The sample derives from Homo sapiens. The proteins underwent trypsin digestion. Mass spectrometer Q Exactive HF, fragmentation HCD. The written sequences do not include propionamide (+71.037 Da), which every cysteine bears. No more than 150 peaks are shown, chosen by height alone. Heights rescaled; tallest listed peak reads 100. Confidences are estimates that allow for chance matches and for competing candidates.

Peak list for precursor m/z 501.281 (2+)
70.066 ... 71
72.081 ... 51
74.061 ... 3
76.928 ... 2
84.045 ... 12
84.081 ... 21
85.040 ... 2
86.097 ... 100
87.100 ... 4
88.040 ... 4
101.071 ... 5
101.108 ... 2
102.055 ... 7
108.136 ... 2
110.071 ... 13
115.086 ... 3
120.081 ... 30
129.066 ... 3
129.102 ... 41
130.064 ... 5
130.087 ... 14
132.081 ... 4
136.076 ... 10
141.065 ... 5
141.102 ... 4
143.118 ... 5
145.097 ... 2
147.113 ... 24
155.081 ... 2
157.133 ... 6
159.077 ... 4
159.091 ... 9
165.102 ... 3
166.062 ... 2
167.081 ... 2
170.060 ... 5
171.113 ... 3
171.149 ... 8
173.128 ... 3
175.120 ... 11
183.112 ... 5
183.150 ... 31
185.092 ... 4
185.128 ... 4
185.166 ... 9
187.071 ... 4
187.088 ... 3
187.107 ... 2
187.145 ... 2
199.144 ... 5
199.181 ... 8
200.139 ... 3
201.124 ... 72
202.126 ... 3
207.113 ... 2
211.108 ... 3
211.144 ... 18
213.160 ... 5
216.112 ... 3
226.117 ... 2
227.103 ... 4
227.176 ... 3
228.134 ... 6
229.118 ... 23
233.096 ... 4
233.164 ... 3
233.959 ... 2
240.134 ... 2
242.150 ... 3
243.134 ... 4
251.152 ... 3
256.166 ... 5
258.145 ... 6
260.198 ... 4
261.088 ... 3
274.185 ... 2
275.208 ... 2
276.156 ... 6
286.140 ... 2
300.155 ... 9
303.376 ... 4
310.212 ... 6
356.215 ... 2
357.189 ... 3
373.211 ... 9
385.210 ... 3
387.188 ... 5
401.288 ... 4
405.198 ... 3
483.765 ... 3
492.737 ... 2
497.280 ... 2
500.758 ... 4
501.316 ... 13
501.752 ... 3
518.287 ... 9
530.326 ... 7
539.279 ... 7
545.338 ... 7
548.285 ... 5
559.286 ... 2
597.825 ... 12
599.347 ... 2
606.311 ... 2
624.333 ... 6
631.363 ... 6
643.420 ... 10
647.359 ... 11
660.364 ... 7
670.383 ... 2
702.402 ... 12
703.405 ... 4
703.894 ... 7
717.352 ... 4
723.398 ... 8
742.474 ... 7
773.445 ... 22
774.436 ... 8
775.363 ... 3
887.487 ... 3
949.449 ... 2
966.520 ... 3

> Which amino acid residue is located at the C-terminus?
Lysine (K).

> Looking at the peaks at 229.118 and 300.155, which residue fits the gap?
They sit 71.037 apart, and that matches alanine (A) (residue mass 71.037).

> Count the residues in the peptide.
The peptide is 9 residues long.

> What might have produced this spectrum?
DLAAILEEK - very strong

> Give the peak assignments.
immonium E-18 = 84.045, immonium K-17 = 84.081, immonium L/I = 86.097, immonium L/I 13C = 87.100, a1 = 88.040, immonium K = 101.108, immonium E = 102.055, y1-18 = 129.102, y1-17 = 130.087, y1 = 147.113, a2 = 201.124, a2 13C = 202.126, b2-18 = 211.108, b2 = 229.118, int LAA = 256.166, y2-18 = 258.145, y2 = 276.156, b3 = 300.155, int ILE = 356.215, y3-18 = 387.188, y3 = 405.198, y4 = 518.287, y5 = 631.363, y6 = 702.402, y6 13C = 703.405, y7 = 773.445